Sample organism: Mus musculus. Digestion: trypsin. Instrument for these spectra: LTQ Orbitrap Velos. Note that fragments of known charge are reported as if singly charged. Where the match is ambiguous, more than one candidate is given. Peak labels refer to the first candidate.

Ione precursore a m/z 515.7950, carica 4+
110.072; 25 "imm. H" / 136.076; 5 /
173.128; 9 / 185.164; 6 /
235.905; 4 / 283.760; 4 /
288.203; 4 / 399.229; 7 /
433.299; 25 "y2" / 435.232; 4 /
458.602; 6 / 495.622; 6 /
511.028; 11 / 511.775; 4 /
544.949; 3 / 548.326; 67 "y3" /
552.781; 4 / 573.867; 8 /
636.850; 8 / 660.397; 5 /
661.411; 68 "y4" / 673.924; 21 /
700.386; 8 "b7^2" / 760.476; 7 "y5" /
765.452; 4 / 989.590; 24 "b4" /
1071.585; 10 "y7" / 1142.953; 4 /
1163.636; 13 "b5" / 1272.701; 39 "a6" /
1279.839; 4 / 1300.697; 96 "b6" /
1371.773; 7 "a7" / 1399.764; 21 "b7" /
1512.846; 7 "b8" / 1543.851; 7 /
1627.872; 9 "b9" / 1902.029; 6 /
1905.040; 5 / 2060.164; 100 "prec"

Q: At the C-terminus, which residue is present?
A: Lysine (K)

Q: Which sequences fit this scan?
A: (tmt)-LC(pam)K(tmt)DC(pam)HVIDGK(tmt) (firm, 99%)

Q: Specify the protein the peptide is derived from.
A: Tubulin polymerization-promoting protein (Tppp, Q7TQD2), residues 78 to 88.

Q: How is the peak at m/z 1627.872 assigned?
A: m/z 1627.872: b9, the first 9 residues (LCKDCHVID), charge 1+.

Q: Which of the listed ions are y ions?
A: y2, y3, y4, y5 and y7.

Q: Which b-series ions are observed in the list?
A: b4, b5, b6, b7, b8 and b9.